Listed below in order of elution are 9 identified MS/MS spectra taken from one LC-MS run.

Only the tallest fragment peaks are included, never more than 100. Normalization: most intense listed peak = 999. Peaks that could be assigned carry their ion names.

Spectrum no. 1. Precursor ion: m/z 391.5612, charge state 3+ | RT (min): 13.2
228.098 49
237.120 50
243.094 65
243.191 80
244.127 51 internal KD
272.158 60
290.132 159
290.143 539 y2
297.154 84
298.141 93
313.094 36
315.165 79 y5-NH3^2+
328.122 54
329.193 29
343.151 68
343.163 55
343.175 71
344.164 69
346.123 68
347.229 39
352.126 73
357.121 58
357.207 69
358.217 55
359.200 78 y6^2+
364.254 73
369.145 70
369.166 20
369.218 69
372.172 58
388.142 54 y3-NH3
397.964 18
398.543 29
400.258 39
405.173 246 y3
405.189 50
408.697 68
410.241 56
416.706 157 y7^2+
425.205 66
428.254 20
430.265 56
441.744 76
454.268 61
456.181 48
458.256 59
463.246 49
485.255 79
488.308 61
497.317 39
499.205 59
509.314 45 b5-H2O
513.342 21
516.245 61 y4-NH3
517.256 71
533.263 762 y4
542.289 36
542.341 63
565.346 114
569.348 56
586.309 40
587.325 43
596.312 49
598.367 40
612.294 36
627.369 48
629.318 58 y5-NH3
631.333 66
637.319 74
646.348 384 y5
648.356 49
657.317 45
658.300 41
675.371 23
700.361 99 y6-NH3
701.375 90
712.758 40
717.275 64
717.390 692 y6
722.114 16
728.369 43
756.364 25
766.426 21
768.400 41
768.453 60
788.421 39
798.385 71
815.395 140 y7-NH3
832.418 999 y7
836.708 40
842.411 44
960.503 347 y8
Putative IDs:
- VLKDALKDDR - 99%
Molecular formula: C50H89N15O17 | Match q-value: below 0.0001

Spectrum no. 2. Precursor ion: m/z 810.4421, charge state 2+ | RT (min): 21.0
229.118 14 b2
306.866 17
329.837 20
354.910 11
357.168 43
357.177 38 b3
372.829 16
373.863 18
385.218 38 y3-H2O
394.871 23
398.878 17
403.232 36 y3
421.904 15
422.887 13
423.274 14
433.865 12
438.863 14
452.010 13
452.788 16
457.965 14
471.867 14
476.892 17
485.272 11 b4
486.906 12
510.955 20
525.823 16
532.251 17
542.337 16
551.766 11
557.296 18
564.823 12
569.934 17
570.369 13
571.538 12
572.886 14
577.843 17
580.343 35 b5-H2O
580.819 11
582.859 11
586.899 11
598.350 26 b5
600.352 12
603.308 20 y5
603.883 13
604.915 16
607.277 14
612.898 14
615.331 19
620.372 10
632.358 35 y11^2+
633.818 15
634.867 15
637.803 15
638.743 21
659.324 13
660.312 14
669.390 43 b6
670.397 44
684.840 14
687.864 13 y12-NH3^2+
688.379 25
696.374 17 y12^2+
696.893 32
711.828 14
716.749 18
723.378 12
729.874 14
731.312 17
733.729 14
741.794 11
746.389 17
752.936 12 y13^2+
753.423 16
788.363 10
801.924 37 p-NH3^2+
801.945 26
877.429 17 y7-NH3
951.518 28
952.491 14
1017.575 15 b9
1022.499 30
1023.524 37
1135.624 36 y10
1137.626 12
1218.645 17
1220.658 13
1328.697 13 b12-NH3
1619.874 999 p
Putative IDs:
- DLQKIAGKYAEQQK - 99%
Molecular formula: C71H118N20O23 | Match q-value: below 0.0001

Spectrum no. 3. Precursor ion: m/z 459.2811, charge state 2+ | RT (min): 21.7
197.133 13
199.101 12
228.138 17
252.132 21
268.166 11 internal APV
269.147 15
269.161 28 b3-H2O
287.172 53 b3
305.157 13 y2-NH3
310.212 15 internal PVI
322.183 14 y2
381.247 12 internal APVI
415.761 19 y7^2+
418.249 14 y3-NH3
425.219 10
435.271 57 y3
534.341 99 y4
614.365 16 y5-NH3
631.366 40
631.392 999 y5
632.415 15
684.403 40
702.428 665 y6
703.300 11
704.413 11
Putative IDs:
- SKAPVIFR - 99%
Molecular formula: C43H72N12O10 | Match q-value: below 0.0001

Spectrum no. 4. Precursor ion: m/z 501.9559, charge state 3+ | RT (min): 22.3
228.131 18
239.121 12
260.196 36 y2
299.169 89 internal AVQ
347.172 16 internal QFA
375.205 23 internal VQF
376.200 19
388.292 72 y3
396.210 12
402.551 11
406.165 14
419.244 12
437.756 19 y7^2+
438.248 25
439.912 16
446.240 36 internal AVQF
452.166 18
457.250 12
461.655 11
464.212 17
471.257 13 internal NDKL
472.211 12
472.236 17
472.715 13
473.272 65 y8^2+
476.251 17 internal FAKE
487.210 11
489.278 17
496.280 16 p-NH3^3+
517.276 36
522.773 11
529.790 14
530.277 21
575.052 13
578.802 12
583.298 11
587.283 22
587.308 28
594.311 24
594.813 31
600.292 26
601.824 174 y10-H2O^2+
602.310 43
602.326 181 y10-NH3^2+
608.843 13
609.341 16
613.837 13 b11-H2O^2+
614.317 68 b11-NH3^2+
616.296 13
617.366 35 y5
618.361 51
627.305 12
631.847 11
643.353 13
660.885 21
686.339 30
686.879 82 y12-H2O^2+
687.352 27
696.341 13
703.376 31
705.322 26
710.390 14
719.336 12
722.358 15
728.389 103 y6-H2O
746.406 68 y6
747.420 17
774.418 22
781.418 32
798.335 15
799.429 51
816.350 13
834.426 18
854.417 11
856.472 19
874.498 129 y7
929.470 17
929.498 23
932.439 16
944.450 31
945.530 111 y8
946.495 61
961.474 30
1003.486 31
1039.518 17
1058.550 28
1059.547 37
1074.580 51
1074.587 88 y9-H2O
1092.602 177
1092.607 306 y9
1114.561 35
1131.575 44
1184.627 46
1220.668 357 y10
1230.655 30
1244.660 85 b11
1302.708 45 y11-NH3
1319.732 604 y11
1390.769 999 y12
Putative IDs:
- IAVQFAKENDKLK - 99%
Molecular formula: C68H114N18O20 | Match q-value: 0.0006

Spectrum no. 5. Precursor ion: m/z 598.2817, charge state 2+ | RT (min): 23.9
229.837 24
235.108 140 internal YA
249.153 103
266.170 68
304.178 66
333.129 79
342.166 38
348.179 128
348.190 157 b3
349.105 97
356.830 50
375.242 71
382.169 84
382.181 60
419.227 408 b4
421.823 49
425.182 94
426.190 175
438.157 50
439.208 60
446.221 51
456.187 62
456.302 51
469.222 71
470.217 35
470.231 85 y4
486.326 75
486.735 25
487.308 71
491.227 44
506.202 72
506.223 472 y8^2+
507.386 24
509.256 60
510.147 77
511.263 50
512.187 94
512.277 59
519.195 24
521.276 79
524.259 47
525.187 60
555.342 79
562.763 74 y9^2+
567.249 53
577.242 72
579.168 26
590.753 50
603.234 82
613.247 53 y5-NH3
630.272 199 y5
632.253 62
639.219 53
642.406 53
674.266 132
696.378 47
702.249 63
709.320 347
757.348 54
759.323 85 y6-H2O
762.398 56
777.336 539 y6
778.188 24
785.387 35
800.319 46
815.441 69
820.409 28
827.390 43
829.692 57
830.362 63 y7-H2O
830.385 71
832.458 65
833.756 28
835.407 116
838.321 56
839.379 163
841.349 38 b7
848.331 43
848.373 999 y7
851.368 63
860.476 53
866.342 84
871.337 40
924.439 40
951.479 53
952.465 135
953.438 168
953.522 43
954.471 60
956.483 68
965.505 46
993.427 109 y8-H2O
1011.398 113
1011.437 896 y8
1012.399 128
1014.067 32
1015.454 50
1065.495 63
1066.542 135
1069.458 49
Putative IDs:
- ALYAFC(+57.02)DAHK - 99%
Molecular formula: C54H78N14O15S | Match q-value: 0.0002

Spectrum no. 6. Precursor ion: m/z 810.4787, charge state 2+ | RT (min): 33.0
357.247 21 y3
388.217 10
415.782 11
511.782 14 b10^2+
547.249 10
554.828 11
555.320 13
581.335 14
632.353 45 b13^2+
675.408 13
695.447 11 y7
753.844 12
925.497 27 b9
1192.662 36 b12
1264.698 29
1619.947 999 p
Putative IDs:
- IEGARPTVTPLGAIPK - 90%
Molecular formula: C73H126N20O21 | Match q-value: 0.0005

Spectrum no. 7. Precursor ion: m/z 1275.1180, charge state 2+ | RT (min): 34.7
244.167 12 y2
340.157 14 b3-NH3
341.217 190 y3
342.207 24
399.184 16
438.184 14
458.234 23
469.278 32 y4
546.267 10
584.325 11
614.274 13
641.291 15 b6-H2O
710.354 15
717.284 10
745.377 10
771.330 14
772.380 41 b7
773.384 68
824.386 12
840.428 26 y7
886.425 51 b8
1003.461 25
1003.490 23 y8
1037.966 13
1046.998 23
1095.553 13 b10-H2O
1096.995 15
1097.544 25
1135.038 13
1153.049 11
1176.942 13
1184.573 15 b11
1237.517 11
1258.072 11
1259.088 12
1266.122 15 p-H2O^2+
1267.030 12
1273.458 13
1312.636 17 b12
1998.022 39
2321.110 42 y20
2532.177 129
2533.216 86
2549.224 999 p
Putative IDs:
- DIQTSNLNLNAQYAYEQNQPPK - 90%
Molecular formula: C110H169N31O39 | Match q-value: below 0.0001

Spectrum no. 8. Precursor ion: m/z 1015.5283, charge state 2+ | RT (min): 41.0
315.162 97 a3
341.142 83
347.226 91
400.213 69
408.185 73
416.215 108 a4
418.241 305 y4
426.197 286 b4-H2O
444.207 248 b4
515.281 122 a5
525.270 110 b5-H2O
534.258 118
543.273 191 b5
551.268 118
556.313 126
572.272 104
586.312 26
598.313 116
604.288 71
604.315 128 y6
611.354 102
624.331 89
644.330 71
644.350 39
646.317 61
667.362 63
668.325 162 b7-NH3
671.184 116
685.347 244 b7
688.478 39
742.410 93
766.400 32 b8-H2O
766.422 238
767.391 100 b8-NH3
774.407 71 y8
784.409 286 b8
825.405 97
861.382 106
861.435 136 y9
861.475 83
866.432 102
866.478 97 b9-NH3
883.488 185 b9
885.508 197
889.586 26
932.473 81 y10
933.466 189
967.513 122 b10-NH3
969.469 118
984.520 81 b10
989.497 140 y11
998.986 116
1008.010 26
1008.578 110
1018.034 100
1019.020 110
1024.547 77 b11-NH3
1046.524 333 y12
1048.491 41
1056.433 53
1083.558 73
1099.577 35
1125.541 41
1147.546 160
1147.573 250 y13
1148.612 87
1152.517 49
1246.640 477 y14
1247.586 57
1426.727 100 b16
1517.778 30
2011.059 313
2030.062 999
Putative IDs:
- LDNTVAAVVTGGASGLGEATAR - 99%
Molecular formula: C84H144N26O32 | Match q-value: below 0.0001

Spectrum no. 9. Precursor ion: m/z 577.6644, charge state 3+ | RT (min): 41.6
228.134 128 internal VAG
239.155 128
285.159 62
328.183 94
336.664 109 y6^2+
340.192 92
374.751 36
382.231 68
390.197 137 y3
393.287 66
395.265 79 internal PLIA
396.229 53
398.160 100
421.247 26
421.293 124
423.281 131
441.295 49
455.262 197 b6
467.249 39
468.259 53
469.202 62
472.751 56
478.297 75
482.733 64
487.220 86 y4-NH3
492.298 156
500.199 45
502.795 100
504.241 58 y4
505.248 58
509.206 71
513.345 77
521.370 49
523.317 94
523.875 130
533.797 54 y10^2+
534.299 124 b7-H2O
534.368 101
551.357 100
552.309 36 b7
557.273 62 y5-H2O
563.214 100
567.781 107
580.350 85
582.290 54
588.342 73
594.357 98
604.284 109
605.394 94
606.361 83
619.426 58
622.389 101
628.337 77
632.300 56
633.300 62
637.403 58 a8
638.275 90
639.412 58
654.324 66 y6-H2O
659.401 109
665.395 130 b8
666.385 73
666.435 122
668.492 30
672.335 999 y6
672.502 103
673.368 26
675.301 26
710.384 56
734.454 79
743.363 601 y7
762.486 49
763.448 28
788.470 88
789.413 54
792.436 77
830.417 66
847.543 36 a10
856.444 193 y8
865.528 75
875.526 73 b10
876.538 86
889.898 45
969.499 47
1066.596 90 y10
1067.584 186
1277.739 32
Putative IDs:
- VVAGGAPLPLIAPANDQK - 90%
Molecular formula: C78H131N21O23 | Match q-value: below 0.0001

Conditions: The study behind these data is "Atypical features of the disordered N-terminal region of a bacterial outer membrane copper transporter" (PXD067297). Sample species: Caulobacter vibrioides NA1000. Caulobacter vibrioides strains with mutated or truncated PcoB (outer membrane copper transporter) and PcoA were compared by proteomics of periplasmic/outer membrane fractions. The study asks how the PcoB N-terminal domain affects PcoA and PcoB abundance and stability. Conditions of this sample: strain: NA1000; medium: PYE. Cleavage enzyme: trypsin. Measured on timsTOF Pro.